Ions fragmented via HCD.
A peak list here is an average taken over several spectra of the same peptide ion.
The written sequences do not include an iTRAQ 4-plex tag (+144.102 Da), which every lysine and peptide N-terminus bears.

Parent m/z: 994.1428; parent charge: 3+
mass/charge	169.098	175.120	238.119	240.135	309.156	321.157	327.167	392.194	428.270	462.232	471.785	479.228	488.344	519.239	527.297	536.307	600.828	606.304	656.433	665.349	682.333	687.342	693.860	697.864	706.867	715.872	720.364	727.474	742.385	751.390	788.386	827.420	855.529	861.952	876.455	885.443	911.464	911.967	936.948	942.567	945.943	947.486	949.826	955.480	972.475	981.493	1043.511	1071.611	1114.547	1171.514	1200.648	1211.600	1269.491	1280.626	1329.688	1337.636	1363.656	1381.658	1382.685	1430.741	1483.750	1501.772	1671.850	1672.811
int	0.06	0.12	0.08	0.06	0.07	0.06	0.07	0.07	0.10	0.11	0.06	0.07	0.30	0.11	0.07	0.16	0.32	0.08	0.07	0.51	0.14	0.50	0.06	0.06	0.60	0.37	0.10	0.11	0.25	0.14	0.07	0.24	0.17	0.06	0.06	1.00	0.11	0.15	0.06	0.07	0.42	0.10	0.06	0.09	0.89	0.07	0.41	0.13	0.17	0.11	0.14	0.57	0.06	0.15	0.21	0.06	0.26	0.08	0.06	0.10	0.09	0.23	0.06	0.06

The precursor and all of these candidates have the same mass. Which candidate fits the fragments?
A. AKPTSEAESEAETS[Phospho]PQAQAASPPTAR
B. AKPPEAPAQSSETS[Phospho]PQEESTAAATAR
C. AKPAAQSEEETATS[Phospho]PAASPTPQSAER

C
Matched ions (b and y): 2 for A, 2 for B and 27 for C.

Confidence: 0.98
Ions assigned: y1 = 175.120 | y4 = 462.232 | y6 = 687.342 | y7 = 788.386 | y8 = 885.443 | y9 = 972.475 | y10 = 1043.511 | y11 = 1114.547 | y12 = 1211.600 | y12^2 = 606.304 | b2 = 488.344 | b4 = 656.433 | b5 = 727.474 | b6 = 855.529 | b6^2 = 428.270 | b7 = 942.567 | b7^2 = 471.785 | b8 = 1071.611 | b8^2 = 536.307 | b9 = 1200.648 | b9^2 = 600.828 | b10 = 1329.688 | b10^2 = 665.349 | b11 = 1430.741 | b11^2 = 715.872 | b12 = 1501.772 | b12^2 = 751.390 | y13-H3PO4 = 1280.626 | b8-H2O^2 = 527.297 | b11-H2O^2 = 706.867 | b12-H2O^2 = 742.385 | b14-H3PO4 = 1671.850 | int. PA = 169.098 | int. PAA = 240.135 | int. TPQ-H2O = 309.156 | int. TPQ = 327.167